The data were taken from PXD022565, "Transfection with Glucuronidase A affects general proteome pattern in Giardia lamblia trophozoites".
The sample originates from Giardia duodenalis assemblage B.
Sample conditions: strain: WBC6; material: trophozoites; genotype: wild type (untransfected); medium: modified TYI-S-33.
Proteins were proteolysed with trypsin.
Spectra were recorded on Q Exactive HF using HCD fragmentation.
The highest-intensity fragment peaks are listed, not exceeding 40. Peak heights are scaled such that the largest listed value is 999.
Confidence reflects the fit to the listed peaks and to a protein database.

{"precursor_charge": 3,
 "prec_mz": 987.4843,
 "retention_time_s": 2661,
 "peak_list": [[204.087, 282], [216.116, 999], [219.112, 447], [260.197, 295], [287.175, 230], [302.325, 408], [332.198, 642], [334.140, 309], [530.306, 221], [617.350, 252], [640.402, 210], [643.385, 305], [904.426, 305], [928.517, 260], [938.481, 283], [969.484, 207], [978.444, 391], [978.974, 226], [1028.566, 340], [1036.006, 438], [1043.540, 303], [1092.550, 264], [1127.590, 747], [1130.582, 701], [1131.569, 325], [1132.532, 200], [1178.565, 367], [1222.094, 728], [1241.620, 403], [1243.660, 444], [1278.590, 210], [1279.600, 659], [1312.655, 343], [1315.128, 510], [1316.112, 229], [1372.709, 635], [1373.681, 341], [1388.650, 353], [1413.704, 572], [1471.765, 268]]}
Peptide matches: {"LAFADSGDIVASERPVEAEVGDDEEVLK": "good"}
Chemical formula: C127H202N32O49
Calculated monoisotopic mass: 2959.4298 Da
Precursor mass error: +0.4 ppm
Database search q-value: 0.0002
Measured neutral mass: 2959.431 Da
Peak assignments:
ion	m/z
y2	260.20
b3	332.20
int FAD	334.14
y5	617.35
y8	904.43
y19++	1036.01
y20++	1092.55
y10	1132.53
y22++	1178.57
y23++	1222.09
y24++	1279.60
y25++	1315.13
y26++	1388.65
Likely also present: DAASSAVELSDEGVLNQIR/2 at m/z 987.49, with y4 530.31, y5 643.39, y8 928.52, y9 1043.54, y10 1130.58, y11 1243.66, y12 1372.71, y13 1471.77